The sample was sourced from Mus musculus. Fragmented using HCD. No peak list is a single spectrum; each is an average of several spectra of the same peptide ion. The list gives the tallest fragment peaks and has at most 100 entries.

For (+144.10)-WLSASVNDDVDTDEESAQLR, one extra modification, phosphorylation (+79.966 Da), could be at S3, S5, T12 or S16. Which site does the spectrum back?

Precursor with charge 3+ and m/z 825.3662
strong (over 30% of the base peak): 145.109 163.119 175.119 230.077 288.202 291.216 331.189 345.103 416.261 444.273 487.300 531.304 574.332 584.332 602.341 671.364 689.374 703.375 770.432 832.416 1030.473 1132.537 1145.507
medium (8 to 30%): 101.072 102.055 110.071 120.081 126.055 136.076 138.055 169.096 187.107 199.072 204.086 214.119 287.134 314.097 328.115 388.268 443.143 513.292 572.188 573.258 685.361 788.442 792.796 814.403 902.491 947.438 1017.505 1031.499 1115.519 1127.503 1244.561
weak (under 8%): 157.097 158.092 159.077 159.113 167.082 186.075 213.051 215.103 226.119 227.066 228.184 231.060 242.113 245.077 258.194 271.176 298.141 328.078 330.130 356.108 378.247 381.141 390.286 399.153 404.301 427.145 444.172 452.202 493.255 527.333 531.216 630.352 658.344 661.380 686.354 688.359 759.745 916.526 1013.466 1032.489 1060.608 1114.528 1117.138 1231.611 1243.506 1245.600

Checked against y5 at 574.332, y6 at 703.375 and y7 at 832.416: T12 fits, no fit for S16. Modification at T12 explains b5 at 689.374, b8 at 1017.505 and b9 at 1132.537; modification at S5 does not. When tested against b4 at 602.341, b5 at 689.374 and b9 at 1132.537, the placement at T12 holds and the placement at S3 does not. T12 carries the modification: (+144.10)-WLSASVNDDVDT(+79.97)DEESAQLR.

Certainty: 99%
Peaks accounted for: immonium Q = 101.072, immonium E = 102.055, tag ion = 145.109, y1-NH3 = 158.092, internal-SA = 159.077, internal-SV-CO = 159.113, internal-SV-H2O = 169.096, y1 = 175.119, internal-SV = 187.107, internal-VN = 214.119, internal-DV = 215.103, internal-DE-H2O = 227.066, internal-ND = 230.077, internal-DD = 231.060, internal-DE = 245.077, y2-NH3 = 271.176, internal-SAQ = 287.134, y2 = 288.202, internal-DDV = 330.130, b1 = 331.189, internal-NDD = 345.103, y3 = 416.261, internal-VNDD = 444.172, b2 = 444.273, y4 = 487.300, b3-H2O = 513.292, b3 = 531.304, y10-H3PO4++ = 573.258, y5 = 574.332, b4-H2O = 584.332, b4 = 602.341, a5 = 661.380, b5-H2O = 671.364, y6-H2O = 685.361, y6-NH3 = 686.354, b5 = 689.374, y6 = 703.375, b6-H2O = 770.432, b6 = 788.442, y7-H2O = 814.403, y7 = 832.416, b7 = 902.491, y8 = 947.438, b8 = 1017.505, y9-H3PO4 = 1030.473, b9-H2O = 1114.528, b9-NH3 = 1115.519, b9 = 1132.537, y10-H3PO4 = 1145.507, b10 = 1231.611, y11-H3PO4 = 1244.561